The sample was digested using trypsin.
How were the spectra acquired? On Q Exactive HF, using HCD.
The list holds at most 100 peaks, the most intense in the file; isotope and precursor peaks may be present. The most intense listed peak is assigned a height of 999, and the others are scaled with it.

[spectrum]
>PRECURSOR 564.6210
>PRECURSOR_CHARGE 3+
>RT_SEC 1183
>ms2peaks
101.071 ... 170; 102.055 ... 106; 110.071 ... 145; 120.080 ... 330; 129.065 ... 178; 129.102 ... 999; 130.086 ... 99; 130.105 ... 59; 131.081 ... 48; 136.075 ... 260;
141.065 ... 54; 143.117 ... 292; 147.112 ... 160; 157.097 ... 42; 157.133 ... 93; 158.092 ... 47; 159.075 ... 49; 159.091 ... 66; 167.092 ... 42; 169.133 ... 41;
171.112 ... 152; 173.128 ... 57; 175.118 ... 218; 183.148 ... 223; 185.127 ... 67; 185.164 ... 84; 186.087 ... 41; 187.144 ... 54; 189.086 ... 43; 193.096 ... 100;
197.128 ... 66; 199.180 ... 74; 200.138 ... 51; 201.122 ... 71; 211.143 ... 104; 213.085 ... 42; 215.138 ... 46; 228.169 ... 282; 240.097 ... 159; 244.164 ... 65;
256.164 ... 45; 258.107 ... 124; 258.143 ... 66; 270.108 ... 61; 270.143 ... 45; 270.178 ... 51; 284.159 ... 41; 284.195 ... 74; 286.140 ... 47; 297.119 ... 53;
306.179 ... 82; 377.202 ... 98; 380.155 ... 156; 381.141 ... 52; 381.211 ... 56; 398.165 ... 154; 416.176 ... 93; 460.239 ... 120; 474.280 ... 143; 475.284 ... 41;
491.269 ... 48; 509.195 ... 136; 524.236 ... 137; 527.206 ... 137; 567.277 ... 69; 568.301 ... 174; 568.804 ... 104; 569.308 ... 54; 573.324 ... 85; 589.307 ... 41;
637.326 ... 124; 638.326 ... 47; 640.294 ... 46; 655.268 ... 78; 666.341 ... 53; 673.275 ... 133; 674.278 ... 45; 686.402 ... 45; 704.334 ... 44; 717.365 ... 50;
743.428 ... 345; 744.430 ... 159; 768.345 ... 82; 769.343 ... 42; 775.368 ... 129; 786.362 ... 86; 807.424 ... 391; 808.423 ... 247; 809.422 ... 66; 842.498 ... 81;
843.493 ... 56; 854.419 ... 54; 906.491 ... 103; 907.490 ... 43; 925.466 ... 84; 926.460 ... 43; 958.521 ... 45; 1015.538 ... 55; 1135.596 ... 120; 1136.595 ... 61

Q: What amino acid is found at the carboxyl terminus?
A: Lysine, symbol K.

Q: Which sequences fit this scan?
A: EQGTEQLVGLIM[+15.9949]TEK - 99%

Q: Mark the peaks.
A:
- imm(Q), 101.071
- a1, 102.055
- y1-H2O, 129.102
- y1-NH3, 130.086
- y1-H2O M+1, 130.105
- y1, 147.112
- b2-H2O, 240.097
- b2, 258.107
- y2-H2O, 258.143
- internal LVG, 270.178
- internal GLI, 284.195
- b3-H2O, 297.119
- y3, 377.202
- b4-H2O, 398.165
- b4, 416.176
- y4-CH4SO, 460.239
- y4, 524.236
- b5-H2O, 527.206
- y5-CH4SO, 573.324
- b6-H2O, 655.268
- b6, 673.275
- b6 M+1, 674.278
- y6-CH4SO, 686.402
- y7-CH4SO, 743.428
- y7-CH4SO M+1, 744.430
- b7-H2O, 768.345
- b7-H2O M+1, 769.343
- b7, 786.362
- y7, 807.424
- y7 M+1, 808.423
- y7 M+2, 809.422
- y8-CH4SO, 842.498
- y8, 906.491
- y8 M+1, 907.490

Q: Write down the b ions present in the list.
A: b2, b4, b6 and b7.

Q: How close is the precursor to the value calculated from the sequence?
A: The deviation from the calculated m/z of 564.6222 is -2.1 ppm.

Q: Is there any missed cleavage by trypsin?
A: It has none.